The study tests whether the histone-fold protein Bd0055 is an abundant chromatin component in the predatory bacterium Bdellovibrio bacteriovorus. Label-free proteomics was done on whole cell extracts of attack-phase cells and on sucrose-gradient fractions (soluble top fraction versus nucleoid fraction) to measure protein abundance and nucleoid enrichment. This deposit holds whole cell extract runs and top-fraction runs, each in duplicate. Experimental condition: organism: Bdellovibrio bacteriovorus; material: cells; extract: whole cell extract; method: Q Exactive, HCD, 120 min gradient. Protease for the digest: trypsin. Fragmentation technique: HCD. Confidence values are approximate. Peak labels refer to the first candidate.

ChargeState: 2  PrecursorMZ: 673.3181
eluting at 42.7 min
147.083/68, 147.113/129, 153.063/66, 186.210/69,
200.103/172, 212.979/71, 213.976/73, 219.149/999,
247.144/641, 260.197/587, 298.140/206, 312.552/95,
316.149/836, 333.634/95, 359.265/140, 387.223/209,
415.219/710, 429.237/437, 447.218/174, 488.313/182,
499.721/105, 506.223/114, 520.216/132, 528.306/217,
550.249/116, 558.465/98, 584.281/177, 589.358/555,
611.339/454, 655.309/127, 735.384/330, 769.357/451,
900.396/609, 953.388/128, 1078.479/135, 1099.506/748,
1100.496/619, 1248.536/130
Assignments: 147.11 (y(1)) | 447.22 (y(5)) | 584.28 (y(6)) | 655.31 (y(7)) | 769.36 (y(8)) | 900.40 (y(9)) | 550.25 (y(11)++) | 247.14 (b(2)) | 316.15 (y(3)-NH3) | 506.22 (y(10)-NH3++) | 219.15 (a(2)) | 200.10 (int. AQ)
Sequences that fit:
- FVAQMNAHGGGEK (99%)
Modifications: none
Backbone bonds with an ion: 7 of 12
Source protein: ABC transporter substrate-binding protein (B9G79_02405, A0A1Z3N540)
Residues: 197-209